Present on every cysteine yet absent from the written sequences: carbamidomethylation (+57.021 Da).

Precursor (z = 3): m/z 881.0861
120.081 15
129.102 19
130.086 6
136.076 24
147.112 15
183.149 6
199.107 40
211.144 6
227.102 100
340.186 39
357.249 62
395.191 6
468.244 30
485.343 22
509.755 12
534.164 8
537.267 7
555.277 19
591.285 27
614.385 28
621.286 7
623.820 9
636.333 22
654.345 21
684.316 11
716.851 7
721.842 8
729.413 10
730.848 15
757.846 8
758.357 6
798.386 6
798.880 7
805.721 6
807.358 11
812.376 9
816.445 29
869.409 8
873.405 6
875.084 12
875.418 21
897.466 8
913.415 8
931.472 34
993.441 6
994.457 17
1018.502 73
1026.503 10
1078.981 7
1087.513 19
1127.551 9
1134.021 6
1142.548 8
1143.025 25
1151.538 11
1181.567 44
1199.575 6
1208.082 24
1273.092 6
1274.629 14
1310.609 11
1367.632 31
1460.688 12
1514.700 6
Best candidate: PEIQSVKDETFGEYSDSDEKPLK
Confidence: very strong, 99%
Lower-ranked matches: n/a
Modifications: none | Molecular formula: C115H177N27O44 | Calculated mass: 2640.2443 Da | Matched intensity: 88% | Bond coverage: 19 of 22 | Source protein: Neural cell adhesion molecule L1-like protein (CHL1, O00533)
Fragment annotation:
147.112: y1
357.249: y3
485.343: y4
614.385: y5
729.413: y6
816.445: y7
931.472: y8
1018.502: y9
509.755: y9^2
1181.567: y10
591.285: y10^2
1310.609: y11
1367.632: y12
684.316: y12^2
1514.700: y13
757.846: y13^2
994.457: y17^2
1087.513: y19^2
1151.538: y20^2
1208.082: y21^2
805.721: y21^3
227.102: b2
340.186: b3
468.244: b4
555.277: b5
654.345: b6
897.466: b8
1026.503: b9
1127.551: b10
1274.629: b11
1460.688: b13
730.848: b13^2
812.376: b14^2
913.415: b16^2
129.102: y1-18
130.086: y1-17
1199.575: y21-17^2
537.267: b5-18
636.333: b6-18
721.842: b13-18^2
199.107: a2
875.084: precursor-18^3
875.418: precursor-17^3
183.149: PL-28 internal
211.144: PL internal
120.081: immonium F
136.076: immonium Y

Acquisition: Sample origin: Homo sapiens. Fragmentation: HCD.